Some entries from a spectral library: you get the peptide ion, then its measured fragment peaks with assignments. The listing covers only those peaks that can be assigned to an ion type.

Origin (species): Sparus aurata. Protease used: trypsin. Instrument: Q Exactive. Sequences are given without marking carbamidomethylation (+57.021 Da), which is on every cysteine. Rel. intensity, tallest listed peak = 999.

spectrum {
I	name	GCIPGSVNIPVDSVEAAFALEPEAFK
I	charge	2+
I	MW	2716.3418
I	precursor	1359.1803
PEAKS
[1819.909,999] <y17>
[591.312,602] <y5>
[568.308,591] <int. PGSVNI>
[455.224,359] <int. PGSVN>
[898.445,237] <b9>
[218.059,186] <b2>
[1051.546,169] <y9>
[1508.767,158] <y14>
[833.442,131] <y7>
[720.356,123] <y6>
[1193.615,117] <y11>
[1122.579,114] <y10>
[904.477,107] <y8>
[881.417,107] <b9-NH3>
[1801.894,101] <y17-H2O>
[1322.670,99] <y12>
[1623.787,98] <y15>
[341.182,97] <int. PGSV>
[785.360,82] <b8>
[365.218,81] <y3>
[870.452,69] <a9>
[1421.729,69] <y13>
[312.155,66] <int. PVD>
[298.139,64] <int. PEA>
[294.180,57] <y2>
}
Assignment confidence: high

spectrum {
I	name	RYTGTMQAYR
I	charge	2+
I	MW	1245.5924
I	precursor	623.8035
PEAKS
[615.289,999] <prec-NH3(2+)>
[175.119,661] <y1>
[136.076,526] <immonium Y>
[1090.496,297] <y9>
[909.425,220] <b8>
[112.087,204] <immonium R-NH3>
[838.383,201] <b7>
[158.092,183] <y1-NH3>
[927.431,157] <y8>
[101.071,156] <immonium Q>
[1072.481,142] <b9>
[614.797,133] <prec-H2O(2+)>
[321.156,130] <y2-NH3>
[157.108,118] <y1-H2O>
[1044.489,100] <a9>
[104.053,96] <immonium M>
[579.288,94] <b5>
[392.190,80] <y3-NH3>
[881.427,79] <a8>
}
Assignment confidence: high